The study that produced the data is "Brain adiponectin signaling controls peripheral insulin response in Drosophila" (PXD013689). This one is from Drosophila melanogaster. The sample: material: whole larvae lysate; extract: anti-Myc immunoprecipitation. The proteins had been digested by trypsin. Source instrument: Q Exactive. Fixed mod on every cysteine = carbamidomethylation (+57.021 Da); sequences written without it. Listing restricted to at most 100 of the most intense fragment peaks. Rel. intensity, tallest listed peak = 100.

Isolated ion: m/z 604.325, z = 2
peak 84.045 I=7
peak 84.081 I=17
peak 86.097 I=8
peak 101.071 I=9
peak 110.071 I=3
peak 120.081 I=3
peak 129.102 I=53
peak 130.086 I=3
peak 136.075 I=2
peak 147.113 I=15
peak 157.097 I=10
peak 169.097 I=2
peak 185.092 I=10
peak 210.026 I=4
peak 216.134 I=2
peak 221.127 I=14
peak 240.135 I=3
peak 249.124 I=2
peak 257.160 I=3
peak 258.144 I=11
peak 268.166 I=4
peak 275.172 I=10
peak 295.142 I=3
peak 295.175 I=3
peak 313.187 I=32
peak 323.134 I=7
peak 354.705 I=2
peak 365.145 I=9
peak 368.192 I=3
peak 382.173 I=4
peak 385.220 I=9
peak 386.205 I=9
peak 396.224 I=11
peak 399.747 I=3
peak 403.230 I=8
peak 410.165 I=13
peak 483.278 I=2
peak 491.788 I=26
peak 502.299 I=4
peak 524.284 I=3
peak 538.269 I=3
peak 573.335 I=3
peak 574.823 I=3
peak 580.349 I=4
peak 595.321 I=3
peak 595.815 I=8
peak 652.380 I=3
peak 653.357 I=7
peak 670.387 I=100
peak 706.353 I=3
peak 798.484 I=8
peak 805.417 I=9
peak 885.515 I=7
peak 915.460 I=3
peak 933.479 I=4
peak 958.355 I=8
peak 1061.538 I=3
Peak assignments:
147.113: y1
275.172: y2
403.230: y3
502.299: y4
573.335: y5
670.387: y6
798.484: y7
399.747: y7²⁺
885.515: y8
491.788: y9²⁺
323.134: b3
410.165: b4
706.353: b7
805.417: b8
933.479: b9
1061.538: b10
129.102: y1-H2O
130.086: y1-NH3
257.160: y2-H2O
258.144: y2-NH3
385.220: y3-H2O
386.205: y3-NH3
653.357: y6-NH3
483.278: y9-NH3²⁺
915.460: b9-H2O
84.045: a1
295.142: a3
382.173: a4
595.321: prec-H2O²⁺
595.815: prec-NH3²⁺
157.097: int PS-CO
169.097: int PA
185.092: int PS
216.134: int SK
268.166: int PAV
295.175: int PSK-H2O
313.187: int PSK
396.224: int PAVQ
524.284: int PAVQQ
580.349: int PSKPAV
84.081: imm. K-NH3
101.071: imm. Q
Shortlist:
1. [Gln->pyro-Glu]-QNPSKPAVQQK 99%
Modified residues: cyclisation to pyroglutamate on the N-terminus
Chemical formula: C52H86N16O17
Intensity explained: 87%
Backbone bonds with an ion: 9 of 10
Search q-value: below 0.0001
From protein: Transcription factor BTF3 (uncNacbeta, Q9VPR2)
Residues: 255-265
Organism: Drosophila melanogaster